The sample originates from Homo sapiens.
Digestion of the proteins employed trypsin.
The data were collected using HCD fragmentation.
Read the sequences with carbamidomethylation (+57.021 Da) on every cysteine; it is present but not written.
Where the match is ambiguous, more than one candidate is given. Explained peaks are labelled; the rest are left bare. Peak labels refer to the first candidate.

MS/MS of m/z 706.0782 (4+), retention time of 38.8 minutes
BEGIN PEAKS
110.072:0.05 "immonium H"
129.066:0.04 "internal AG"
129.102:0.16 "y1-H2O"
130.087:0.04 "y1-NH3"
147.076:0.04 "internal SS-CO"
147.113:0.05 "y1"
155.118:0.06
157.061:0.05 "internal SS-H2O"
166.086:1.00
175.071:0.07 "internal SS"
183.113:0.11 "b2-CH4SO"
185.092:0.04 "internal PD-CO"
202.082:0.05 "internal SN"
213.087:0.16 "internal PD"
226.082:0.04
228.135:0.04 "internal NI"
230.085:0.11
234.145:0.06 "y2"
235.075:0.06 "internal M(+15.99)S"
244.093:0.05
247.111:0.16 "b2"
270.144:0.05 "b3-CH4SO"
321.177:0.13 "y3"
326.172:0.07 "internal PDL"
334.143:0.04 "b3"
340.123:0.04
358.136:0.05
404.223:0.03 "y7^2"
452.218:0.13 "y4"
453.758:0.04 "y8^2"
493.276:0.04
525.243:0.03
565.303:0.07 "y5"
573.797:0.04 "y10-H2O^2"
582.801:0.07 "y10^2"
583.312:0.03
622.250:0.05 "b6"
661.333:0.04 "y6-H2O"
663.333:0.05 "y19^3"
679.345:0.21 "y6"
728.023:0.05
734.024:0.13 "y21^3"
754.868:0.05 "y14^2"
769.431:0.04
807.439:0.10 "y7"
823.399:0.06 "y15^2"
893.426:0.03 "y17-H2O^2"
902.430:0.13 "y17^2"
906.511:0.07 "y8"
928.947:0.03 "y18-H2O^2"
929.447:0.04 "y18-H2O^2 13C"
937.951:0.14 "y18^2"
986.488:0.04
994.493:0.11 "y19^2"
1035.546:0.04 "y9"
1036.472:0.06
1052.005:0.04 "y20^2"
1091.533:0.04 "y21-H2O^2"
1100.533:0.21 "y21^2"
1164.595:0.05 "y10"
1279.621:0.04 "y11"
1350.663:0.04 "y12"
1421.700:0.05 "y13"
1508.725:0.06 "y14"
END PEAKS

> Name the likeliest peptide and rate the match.
VM(+15.99)SSSNPDLAGTHSAADEEVKNIMSSK [very strong]

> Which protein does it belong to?
Dedicator of cytokinesis protein 8 (DOCK8, Q8NF50), residues 900 to 926.

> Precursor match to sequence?
The m/z calculates to 706.0799, so the error is -2.4 ppm.